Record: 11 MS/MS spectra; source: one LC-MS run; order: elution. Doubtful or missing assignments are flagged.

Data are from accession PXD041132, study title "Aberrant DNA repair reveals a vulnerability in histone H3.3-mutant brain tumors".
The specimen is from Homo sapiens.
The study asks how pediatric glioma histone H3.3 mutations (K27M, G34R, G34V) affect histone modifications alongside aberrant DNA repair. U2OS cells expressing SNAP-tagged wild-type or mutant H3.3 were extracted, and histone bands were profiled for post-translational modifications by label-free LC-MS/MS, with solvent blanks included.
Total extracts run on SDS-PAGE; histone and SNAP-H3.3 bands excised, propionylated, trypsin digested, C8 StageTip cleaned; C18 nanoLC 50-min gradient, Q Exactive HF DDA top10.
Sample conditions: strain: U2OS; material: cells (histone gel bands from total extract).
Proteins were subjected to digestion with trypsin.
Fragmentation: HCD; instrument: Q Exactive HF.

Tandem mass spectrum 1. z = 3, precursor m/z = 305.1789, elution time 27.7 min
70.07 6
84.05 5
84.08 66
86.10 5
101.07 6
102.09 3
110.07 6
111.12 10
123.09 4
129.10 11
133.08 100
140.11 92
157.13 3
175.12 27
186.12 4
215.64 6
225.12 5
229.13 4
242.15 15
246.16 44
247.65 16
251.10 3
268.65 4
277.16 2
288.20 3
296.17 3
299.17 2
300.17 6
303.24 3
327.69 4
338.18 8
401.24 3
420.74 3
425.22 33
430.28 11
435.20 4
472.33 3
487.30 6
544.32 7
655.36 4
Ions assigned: 84.05 (imm(Q-NH3)), 101.07 (imm(Q)), 175.12 (y(1)+), 215.64 (y(3)++), 225.12 (b(2)-NH3+), 229.13 (y(2)-NH3+), 242.15 (b(2)+), 246.16 (y(2)+), 299.17 (int(GGK(+56.03))), 430.28 (y(3)+), 487.30 (y(4)+), 544.32 (y(5)+), 655.36 (y(6)-NH3+)
Interpretation: GK(+56.03)QGGK(+56.03)AR
Estimated confidence: highly likely
Theoretical neutral mass: 912.5141 Da | Bonds covered: 6 of 7

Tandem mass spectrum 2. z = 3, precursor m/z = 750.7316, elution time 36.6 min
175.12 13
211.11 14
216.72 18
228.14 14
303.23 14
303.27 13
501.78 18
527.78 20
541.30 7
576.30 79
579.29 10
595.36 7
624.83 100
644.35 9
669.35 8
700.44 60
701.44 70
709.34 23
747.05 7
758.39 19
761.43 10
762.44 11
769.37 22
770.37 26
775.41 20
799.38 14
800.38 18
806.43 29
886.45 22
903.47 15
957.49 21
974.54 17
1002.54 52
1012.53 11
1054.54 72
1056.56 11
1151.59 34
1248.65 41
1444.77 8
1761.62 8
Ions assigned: 175.12 (y(1)+), 211.11 (b(2)-NH3+), 228.14 (b(2)+), 501.78 (b(8)++), 527.78 (y(9)++), 541.30 (b(4)+), 576.30 (y(10)++), 579.29 (int(EK(+56.03)QH)), 624.83 (y(11)++), 644.35 (y(5)+), 669.35 (b(5)+), 758.39 (y(6)+), 806.43 (b(6)+), 886.45 (y(7)+), 903.47 (b(7)+), 957.49 (y(8)+), 974.54 (a(8)+), 1002.54 (b(8)+), 1054.54 (y(9)+), 1151.59 (y(10)+), 1248.65 (y(11)+), 1444.77 (y(13)+)
Interpretation: VQEK(+56.03)QHPVPPPAQNQNQVR
Estimated confidence: highly likely
Theoretical neutral mass: 2249.1665 Da | Bonds covered: 13 of 18 | Protein match: Zyxin (ZYX, Q15942)

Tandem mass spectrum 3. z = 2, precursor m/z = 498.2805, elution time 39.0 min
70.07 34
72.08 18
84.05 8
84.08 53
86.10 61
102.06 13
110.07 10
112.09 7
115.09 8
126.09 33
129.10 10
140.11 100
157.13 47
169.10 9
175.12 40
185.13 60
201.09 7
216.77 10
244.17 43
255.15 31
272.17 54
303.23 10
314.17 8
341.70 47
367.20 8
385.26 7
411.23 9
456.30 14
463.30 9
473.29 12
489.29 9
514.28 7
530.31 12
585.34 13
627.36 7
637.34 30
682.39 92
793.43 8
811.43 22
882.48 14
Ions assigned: 70.07 (imm(P)), 84.05 (imm(E-H2O)), 86.10 (imm(L/I)), 102.06 (imm(E)), 112.09 (imm(R-NH3)), 157.13 (a(2)+), 175.12 (y(1)+), 185.13 (b(2)+), 201.09 (int(AE)), 255.15 (y(2)-NH3+), 272.17 (y(2)+), 314.17 (b(3)+), 341.70 (y(5)++), 411.23 (b(4)+), 456.30 (y(3)+), 585.34 (y(4)+), 682.39 (y(5)+), 793.43 (y(6)-H2O+), 811.43 (y(6)+), 882.48 (y(7)+)
Interpretation: LAEPEK(+56.03)PR
Estimated confidence: highly likely
Theoretical neutral mass: 994.5447 Da | Bonds covered: 7 of 7 | Protein match: E3 ubiquitin-protein ligase makorin-2 (MKRN2, Q9H000)

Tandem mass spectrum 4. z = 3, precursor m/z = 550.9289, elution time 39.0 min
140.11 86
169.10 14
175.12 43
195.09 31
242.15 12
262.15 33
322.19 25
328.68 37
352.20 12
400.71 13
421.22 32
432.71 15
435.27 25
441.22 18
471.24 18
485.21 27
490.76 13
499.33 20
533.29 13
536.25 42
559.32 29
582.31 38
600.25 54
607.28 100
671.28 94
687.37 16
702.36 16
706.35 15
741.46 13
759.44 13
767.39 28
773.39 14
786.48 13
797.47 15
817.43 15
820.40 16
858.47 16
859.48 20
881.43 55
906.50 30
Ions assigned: 175.12 (y(1)+), 421.22 (y(3)-CH4SO+), 432.71 (b(7)-NH3++), 441.22 (b(7)++), 490.76 (b(8)++), 536.25 (y(4)-CH4SO+), 582.31 (b(4)+), 600.25 (y(4)+), 607.28 (y(5)-CH4SO+), 671.28 (y(5)+), 706.35 (y(6)-CH4SO+), 767.39 (b(6)+), 820.40 (y(7)-CH4SO+), 881.43 (b(7)+)
Interpretation: K(+72.02)HIMGQNVADYM(+15.99)R
Estimated confidence: more likely than not

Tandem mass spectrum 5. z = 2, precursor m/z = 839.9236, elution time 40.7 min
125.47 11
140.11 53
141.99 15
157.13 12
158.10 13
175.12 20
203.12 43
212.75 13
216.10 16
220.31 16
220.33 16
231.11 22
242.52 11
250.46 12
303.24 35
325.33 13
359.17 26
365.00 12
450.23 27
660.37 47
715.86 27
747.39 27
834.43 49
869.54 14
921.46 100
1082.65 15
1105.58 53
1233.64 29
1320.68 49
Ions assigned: 175.12 (y(1)+), 203.12 (a(2)+), 216.10 (int(QS)), 231.11 (b(2)+), 359.17 (b(3)+), 450.23 (y(4)+), 660.37 (y(6)+), 715.86 (y(13)-H2O++), 747.39 (y(7)+), 834.43 (y(8)+), 921.46 (y(9)+), 1105.58 (y(10)+), 1233.64 (y(11)+), 1320.68 (y(12)+)
Interpretation: MVQSQK(+56.03)SSSPLSSTR
Estimated confidence: highly likely
Theoretical neutral mass: 1677.8356 Da | Bonds covered: 10 of 14 | Protein match: Endonuclease domain-containing 1 protein (ENDOD1, O94919)

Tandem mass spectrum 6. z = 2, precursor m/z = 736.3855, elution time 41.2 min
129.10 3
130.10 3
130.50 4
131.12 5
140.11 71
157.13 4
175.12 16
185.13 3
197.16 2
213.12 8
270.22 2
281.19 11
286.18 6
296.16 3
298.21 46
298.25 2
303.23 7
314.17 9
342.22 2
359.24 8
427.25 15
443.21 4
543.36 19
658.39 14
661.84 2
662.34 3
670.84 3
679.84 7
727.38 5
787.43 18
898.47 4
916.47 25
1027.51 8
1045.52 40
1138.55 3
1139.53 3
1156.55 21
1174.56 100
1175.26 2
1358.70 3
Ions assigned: 157.13 (a(1)+), 175.12 (y(1)+), 270.22 (a(2)+), 281.19 (b(2)-NH3+), 298.21 (b(2)+), 342.22 (y(2)-NH3+), 359.24 (y(2)+), 427.25 (b(3)+), 443.21 (b(7)++), 658.39 (y(5)+), 727.38 (parent-H2O++), 787.43 (y(6)+), 898.47 (y(7)-H2O+), 916.47 (y(7)+), 1027.51 (y(8)-H2O+), 1045.52 (y(8)+), 1156.55 (y(9)-H2O+), 1174.56 (y(9)+)
Interpretation: K(+56.03)LEEEEAEVK(+56.03)R
Estimated confidence: highly likely
Theoretical neutral mass: 1470.7566 Da | Bonds covered: 8 of 10 | Protein match: Bromodomain-containing protein 8 (BRD8, Q9H0E9)

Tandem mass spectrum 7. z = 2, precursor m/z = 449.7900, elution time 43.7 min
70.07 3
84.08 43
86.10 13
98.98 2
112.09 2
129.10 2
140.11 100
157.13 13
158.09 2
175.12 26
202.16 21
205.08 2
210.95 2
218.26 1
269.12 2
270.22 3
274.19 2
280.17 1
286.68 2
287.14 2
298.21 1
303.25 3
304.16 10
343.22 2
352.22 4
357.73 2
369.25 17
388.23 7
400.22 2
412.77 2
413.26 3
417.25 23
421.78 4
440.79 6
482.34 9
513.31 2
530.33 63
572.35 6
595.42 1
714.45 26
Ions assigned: 86.10 (imm(L/I)), 112.09 (imm(R-NH3)), 158.09 (y(1)-NH3+), 175.12 (y(1)+), 270.22 (a(2)+), 287.14 (y(2)-NH3+), 298.21 (b(2)+), 304.16 (y(2)+), 352.22 (b(3)-NH3+), 369.25 (b(3)+), 400.22 (y(3)-NH3+), 417.25 (y(3)+), 440.79 (parent-H2O++), 482.34 (b(4)+), 513.31 (y(4)-NH3+), 530.33 (y(4)+), 595.42 (b(5)+)
Interpretation: IK(+56.03)ALLER
Estimated confidence: more likely than not
Also possible: K(+56.03)IALLER (less likely)
These differ by one swap of neighbours.

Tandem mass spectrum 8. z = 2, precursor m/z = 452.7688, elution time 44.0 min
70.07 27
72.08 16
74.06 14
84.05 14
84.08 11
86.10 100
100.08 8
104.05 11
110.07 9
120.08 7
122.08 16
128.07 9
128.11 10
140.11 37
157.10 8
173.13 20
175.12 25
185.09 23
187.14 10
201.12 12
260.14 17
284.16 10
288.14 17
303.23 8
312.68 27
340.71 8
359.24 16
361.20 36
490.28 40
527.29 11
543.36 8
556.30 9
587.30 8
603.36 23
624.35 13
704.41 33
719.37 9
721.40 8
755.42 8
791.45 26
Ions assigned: 74.06 (imm(T)), 86.10 (imm(L/I)), 104.05 (imm(M)), 173.13 (a(2)+), 175.12 (y(1)+), 201.12 (b(2)+), 284.16 (b(3)-H2O+), 359.24 (y(2)+), 490.28 (y(3)+), 603.36 (y(4)+), 704.41 (y(5)+), 791.45 (y(6)+)
Interpretation: LSTLMK(+56.03)R
Estimated confidence: highly likely
Theoretical neutral mass: 903.5212 Da | Bonds covered: 6 of 6 | Protein match: Pseudouridylate synthase TRUB1 (TRUB1, Q8WWH5)

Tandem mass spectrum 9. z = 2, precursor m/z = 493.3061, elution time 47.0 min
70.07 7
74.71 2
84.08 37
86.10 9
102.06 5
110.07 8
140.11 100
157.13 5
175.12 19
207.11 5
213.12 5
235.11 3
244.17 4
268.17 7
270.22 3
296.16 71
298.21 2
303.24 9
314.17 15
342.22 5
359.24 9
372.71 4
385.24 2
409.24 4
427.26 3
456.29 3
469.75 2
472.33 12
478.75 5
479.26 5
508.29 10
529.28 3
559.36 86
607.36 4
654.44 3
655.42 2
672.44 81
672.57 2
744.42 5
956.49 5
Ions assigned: 86.10 (imm(L/I)), 102.06 (a(1)+), 175.12 (y(1)+), 270.22 (int(K(+56.03)I-CO)), 296.16 (b(2)-H2O+), 298.21 (int(K(+56.03)I)), 314.17 (b(2)+), 342.22 (y(2)-NH3+), 359.24 (y(2)+), 385.24 (int(K(+56.03)IS)), 409.24 (b(3)-H2O+), 427.26 (b(3)+), 472.33 (y(3)+), 559.36 (y(4)+), 654.44 (y(5)-H2O+), 672.44 (y(5)+)
Interpretation: EK(+56.03)ISLK(+56.03)R
Estimated confidence: highly likely
Theoretical neutral mass: 984.5968 Da | Bonds covered: 5 of 6

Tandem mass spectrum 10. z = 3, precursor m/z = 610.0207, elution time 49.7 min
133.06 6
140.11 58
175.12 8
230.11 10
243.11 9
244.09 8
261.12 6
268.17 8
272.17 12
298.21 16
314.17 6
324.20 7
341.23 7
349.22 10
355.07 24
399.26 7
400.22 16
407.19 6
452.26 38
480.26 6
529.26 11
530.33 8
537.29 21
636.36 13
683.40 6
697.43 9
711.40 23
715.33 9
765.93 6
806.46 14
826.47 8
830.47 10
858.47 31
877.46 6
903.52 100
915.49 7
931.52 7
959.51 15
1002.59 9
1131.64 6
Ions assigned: 175.12 (y(1)+), 268.17 (int(PGL)), 272.17 (y(2)+), 298.21 (b(2)+), 314.17 (int(K(+56.03)E)), 349.22 (b(5)++), 399.26 (b(3)+), 400.22 (int(K(+56.03)TN)), 452.26 (y(8)++), 529.26 (int(TNK(+56.03)E)), 537.29 (y(4)+), 636.36 (y(5)+), 697.43 (b(5)+), 765.93 (y(13)++), 806.46 (y(7)+), 826.47 (b(6)+), 903.52 (y(8)+), 1002.59 (y(9)+), 1131.64 (y(10)+)
Interpretation: LK(+56.03)TNK(+56.03)EVPGLVHQPR
Estimated confidence: highly likely
Theoretical neutral mass: 1827.0367 Da | Bonds covered: 10 of 14 | Protein match: Uncharacterized protein C1orf21 (C1orf21, Q9H246)

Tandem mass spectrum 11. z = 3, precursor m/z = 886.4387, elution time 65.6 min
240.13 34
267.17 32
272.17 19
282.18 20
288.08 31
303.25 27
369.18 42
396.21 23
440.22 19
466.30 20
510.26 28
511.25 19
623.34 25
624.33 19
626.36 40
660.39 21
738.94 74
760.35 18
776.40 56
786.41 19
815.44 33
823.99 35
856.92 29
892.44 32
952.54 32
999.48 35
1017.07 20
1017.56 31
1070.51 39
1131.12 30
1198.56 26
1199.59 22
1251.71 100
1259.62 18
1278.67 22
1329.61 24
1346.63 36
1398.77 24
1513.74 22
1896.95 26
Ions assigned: 240.13 (int(PAA)), 282.18 (int(ALP)), 369.18 (int(PAAE)), 440.22 (int(PAAEA)), 511.25 (int(PAAEAA)), 760.35 (y(9)+), 856.92 (b(15)++), 892.44 (b(16)++), 999.48 (b(9)+), 1070.51 (b(10)+), 1198.56 (b(11)+), 1329.61 (b(12)+), 1513.74 (b(13)+), 1896.95 (b(17)+)
Interpretation: AGEDLEREVAQMK(+56.03)QAALPAAEAASSG isolated at M+1
Estimated confidence: about even